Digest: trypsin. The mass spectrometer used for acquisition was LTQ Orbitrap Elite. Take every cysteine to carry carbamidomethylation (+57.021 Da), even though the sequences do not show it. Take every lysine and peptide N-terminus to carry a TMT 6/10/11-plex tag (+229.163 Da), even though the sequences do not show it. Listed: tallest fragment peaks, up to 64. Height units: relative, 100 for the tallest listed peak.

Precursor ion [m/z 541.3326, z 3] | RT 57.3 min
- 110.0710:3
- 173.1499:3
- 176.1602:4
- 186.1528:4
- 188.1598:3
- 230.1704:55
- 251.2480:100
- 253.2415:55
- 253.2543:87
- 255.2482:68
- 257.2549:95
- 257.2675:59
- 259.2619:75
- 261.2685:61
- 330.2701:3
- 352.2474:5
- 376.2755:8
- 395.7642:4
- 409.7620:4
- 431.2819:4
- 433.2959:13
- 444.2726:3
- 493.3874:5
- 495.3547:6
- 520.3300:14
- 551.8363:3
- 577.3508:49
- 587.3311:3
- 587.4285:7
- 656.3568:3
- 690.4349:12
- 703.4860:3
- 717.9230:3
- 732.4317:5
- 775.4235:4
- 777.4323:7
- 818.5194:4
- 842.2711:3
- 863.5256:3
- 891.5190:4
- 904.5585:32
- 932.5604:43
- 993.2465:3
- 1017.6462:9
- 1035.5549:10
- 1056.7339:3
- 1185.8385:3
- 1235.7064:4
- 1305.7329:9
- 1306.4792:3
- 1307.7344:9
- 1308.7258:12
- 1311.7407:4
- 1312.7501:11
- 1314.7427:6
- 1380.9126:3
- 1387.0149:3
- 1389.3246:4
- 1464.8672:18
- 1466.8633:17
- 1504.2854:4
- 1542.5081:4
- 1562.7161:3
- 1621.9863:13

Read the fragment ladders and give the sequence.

The precursor sits at m/z 541.3326 with charge 3+, so the neutral mass is 1620.976 Da.

Here is the y series, read from the C-terminus and starting from water plus a proton (19.018):
y1 376.2755: +357.2577 = K(+229.16)
y2 433.2959: +57.0204 = G
y3 520.3300: +87.0341 = S
y4 577.3508: +57.0208 = G
y5 690.4349: +113.0841 = L/I
y7 891.5190: +201.0841 = maybe N + S; order not shown
y9 1035.5549: +144.0359 = maybe G + S; order not shown
Gap from the last y ion to MH+: 586.43 = K(+229.16) with the terminal +229.16

The b ladder begins at 1.007 (a proton) and is read from the N-terminus:
b1 587.4285: +586.4212 = K(+229.16) with the terminal +229.16
b? 818.5194: +231.0909 = an open gap
b? 932.5604: +114.0410 = N

Joining the ladders at b 818.5194 and y 891.5190: 87.05 = S

Partial sequence: K[144.0359 Da]SNLGSGK. L is written for L/I.

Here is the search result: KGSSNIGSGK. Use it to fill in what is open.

GS weighs 144.053, for the gap of 144.0359.
The whole peptide comes to 1620.977 Da, against 1620.976 measured.

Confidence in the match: very likely
Annotation:
230.17: whole tag
376.28: y1
409.76: b4^2
433.30: y2
520.33: y3
551.84: b7^2
577.35: y4
587.43: b1
690.43: y5
703.49: a3
818.52: b4
891.52: y7
904.56: a5
932.56: b5
1035.55: y9
1621.99: precursor